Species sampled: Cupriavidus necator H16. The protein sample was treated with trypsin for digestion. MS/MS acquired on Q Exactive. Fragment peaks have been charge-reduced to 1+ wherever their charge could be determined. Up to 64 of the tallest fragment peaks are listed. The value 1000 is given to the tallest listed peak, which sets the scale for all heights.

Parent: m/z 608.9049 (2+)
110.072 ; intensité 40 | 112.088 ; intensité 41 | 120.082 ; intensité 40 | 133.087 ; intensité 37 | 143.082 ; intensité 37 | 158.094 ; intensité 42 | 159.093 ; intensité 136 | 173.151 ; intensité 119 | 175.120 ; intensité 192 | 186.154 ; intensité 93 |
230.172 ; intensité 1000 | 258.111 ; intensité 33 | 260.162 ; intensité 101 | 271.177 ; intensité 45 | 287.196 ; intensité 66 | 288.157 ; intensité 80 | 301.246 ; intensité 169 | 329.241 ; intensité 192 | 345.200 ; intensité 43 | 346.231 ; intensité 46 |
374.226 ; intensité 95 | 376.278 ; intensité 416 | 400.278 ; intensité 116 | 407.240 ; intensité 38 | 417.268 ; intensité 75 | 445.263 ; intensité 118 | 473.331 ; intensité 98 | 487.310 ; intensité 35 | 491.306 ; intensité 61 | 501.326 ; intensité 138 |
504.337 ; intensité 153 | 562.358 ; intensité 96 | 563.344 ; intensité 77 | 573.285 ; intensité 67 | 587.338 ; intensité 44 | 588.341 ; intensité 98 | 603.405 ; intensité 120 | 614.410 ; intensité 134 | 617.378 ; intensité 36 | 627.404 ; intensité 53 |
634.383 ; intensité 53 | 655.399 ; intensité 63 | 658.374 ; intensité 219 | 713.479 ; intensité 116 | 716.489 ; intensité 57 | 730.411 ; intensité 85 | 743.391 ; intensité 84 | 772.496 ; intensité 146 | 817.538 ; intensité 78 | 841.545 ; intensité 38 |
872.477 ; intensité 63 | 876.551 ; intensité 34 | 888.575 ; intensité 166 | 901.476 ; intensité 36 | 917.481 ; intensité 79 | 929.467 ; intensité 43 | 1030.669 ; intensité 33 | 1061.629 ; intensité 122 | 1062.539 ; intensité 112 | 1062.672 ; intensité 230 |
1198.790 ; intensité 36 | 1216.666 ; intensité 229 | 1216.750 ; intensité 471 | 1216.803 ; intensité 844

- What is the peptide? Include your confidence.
  1. (tmt)-VATLVQK(tmt) (prob. 99%)

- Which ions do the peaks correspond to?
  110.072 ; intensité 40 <none> | 112.088 ; intensité 41 <none> | 120.082 ; intensité 40 <none> | 133.087 ; intensité 37 <none> | 143.082 ; intensité 37 <none> | 158.094 ; intensité 42 <none> | 159.093 ; intensité 136 <none> | 173.151 ; intensité 119 <none> | 175.120 ; intensité 192 <none> | 186.154 ; intensité 93 <none> |
230.172 ; intensité 1000 <whole tag> | 258.111 ; intensité 33 <none> | 260.162 ; intensité 101 <none> | 271.177 ; intensité 45 <none> | 287.196 ; intensité 66 <none> | 288.157 ; intensité 80 <none> | 301.246 ; intensité 169 <a1> | 329.241 ; intensité 192 <b1> | 345.200 ; intensité 43 <none> | 346.231 ; intensité 46 <none> |
374.226 ; intensité 95 <none> | 376.278 ; intensité 416 <y1> | 400.278 ; intensité 116 <b2> | 407.240 ; intensité 38 <none> | 417.268 ; intensité 75 <none> | 445.263 ; intensité 118 <none> | 473.331 ; intensité 98 <a3> | 487.310 ; intensité 35 <y2-NH3> | 491.306 ; intensité 61 <none> | 501.326 ; intensité 138 <b3> |
504.337 ; intensité 153 <y2> | 562.358 ; intensité 96 <none> | 563.344 ; intensité 77 <none> | 573.285 ; intensité 67 <none> | 587.338 ; intensité 44 <none> | 588.341 ; intensité 98 <none> | 603.405 ; intensité 120 <y3> | 614.410 ; intensité 134 <b4> | 617.378 ; intensité 36 <none> | 627.404 ; intensité 53 <none> |
634.383 ; intensité 53 <none> | 655.399 ; intensité 63 <none> | 658.374 ; intensité 219 <none> | 713.479 ; intensité 116 <b5> | 716.489 ; intensité 57 <y4> | 730.411 ; intensité 85 <none> | 743.391 ; intensité 84 <none> | 772.496 ; intensité 146 <none> | 817.538 ; intensité 78 <y5> | 841.545 ; intensité 38 <b6> |
872.477 ; intensité 63 <none> | 876.551 ; intensité 34 <none> | 888.575 ; intensité 166 <y6> | 901.476 ; intensité 36 <none> | 917.481 ; intensité 79 <none> | 929.467 ; intensité 43 <none> | 1030.669 ; intensité 33 <none> | 1061.629 ; intensité 122 <none> | 1062.539 ; intensité 112 <none> | 1062.672 ; intensité 230 <none> |
1198.790 ; intensité 36 <none> | 1216.666 ; intensité 229 <none> | 1216.750 ; intensité 471 <none> | 1216.803 ; intensité 844 <precursor>

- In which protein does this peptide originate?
  Electron transfer flavoprotein subunit beta (fixA, Q0KDG0), residues 235 to 241.

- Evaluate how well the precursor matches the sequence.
  Error in ppm: -0.3 (calculated m/z 608.9051).

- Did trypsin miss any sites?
  There are none.

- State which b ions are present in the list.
  b1, b2, b3, b4, b5 and b6.